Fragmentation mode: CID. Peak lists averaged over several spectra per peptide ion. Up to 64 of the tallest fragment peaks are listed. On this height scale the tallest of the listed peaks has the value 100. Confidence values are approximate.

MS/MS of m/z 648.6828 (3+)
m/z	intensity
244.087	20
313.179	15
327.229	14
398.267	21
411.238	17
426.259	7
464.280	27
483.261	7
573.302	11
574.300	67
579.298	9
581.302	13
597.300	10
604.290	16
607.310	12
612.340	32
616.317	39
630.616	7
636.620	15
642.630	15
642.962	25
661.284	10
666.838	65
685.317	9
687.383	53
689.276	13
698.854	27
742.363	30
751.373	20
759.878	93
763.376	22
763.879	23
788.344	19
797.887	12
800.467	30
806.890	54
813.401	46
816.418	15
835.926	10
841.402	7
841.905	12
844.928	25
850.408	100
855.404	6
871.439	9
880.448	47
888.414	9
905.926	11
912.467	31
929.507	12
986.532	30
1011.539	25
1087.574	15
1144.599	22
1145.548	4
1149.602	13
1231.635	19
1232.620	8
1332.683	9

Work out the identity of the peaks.
411.238 = y_3 +HVR | 574.300 = y_4 +Y | 687.383 = y_5 +I | 800.467 = y_6 +I | 929.507 = y_7 +E | 986.532 = y_8 +G | 1087.574 = y_9 +T | 1144.599 = y_10 +G | 1231.635 = y_11 +S | 616.317 = y_11 2+ | 1332.683 = y_12 +T | 666.838 = y_12 2+ | 759.878 = y_13 2+ +W | 816.418 = y_14 2+ +L | 844.928 = y_15 2+ +G | 880.448 = y_16 2+ +A | 313.179 = b_4 | 426.259 = b_5 +L | 612.340 = b_6 +W | 835.926 = b_16 2+ | 607.310 = y_11-H2O 2+ | 751.373 = y_13-NH3 2+ | 871.439 = y_16-H2O 2+ | 398.267 = a_5 | 1232.620 = y_11 13C

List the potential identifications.
ALAGLWTSGTGEIIYHVR, firm, 99%